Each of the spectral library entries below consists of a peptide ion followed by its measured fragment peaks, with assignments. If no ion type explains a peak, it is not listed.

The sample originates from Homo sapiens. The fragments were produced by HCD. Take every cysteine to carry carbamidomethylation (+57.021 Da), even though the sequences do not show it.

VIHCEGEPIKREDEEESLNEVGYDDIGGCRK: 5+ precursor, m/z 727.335
345.689 14 y6^2
350.217 23 b3
542.247 14 y9^2
570.758 100 y10^2
577.287 76 y5
620.292 65 y11^2
675.806 15 y12-H2O^2
676.307 18 y12-NH3^2
679.975 17 b17^3
684.816 20 y12^2
690.370 32 y6
696.309 12 b6
733.324 12 y13-NH3^2
741.831 52 y13^2
805.393 26 y7
825.352 36 b7
904.383 20 b8-H2O
911.414 15 b15^2
920.421 42 y8
975.944 21 b16^2
1010.459 25 b17-H2O^2
1019.457 27 b17^2
1075.996 12 b18^2
1083.482 17 y9
1140.502 57 y10
1197.538 13 b20^2
1239.575 12 y11
P(correct): 0.99